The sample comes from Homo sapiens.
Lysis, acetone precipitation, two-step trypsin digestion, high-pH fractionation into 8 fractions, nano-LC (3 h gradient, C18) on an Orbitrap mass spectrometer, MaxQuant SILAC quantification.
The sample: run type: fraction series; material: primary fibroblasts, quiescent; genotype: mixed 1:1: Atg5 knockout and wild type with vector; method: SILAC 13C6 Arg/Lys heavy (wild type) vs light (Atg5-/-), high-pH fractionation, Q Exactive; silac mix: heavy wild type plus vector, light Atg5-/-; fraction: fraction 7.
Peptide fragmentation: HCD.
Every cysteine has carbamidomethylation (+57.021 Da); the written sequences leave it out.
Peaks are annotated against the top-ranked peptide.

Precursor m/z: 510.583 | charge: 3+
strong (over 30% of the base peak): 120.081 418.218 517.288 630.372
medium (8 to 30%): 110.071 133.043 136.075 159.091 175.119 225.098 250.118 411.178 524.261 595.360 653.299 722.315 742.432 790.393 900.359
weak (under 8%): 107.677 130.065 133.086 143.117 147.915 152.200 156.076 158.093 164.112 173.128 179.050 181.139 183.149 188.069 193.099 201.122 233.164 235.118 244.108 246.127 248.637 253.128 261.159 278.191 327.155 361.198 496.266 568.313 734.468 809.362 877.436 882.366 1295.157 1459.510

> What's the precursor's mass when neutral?
The neutral mass is 1528.727 Da, from (m/z − 1.00728) × 3.

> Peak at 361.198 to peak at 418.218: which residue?
Delta = 57.020; match: glycine (G) (residue mass 57.021).

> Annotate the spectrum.
517.288 y4
418.218 y3
630.372 y5
524.261 b4
110.071 imm. H
653.299 b5
133.043 imm. C(cam)
411.178 b3
900.359 b7
175.119 y1
722.315 b6-H2O
159.091 imm. W
225.098 b2
790.393 y6
327.155 b5^2
244.108 internal GW
496.266 a4
877.436 y7
882.366 b7-H2O
361.198 y2
158.093 y1-NH3

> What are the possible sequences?
HSWLESCIVGWR
Assignment confidence: 0.99